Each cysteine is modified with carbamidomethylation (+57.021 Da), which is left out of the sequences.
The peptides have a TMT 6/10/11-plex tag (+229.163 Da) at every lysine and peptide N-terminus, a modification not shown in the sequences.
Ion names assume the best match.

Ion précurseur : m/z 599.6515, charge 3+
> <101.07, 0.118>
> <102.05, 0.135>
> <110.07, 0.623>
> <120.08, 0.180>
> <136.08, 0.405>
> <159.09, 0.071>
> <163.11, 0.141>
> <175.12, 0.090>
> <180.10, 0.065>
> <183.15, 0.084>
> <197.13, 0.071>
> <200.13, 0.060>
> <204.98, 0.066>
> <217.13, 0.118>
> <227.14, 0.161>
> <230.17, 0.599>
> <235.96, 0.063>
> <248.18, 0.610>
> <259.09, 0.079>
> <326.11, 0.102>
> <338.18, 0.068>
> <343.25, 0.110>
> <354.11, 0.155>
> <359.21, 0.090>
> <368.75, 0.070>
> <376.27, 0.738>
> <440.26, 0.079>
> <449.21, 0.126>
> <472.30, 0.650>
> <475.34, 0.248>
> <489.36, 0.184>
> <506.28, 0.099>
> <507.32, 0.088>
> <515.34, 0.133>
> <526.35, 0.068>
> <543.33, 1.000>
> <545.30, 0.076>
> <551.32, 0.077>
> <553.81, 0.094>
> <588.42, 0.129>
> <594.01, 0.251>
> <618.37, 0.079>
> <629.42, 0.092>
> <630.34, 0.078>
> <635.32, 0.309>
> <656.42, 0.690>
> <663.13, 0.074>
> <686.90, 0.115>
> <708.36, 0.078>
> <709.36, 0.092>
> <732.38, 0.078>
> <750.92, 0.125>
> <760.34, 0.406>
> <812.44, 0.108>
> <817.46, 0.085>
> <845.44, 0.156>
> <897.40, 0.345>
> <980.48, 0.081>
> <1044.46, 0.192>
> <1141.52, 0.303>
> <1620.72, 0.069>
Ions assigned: no assignments
Leading candidate: unassigned

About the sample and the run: Species of origin: Gallus gallus. Recorded for this sample: strain: specific-pathogen-free chicken; material: bursa of Fabricius; fraction: 5. Proteolysis was carried out with trypsin. The measurements used Q Exactive Plus as the mass spectrometer and HCD for fragmentation.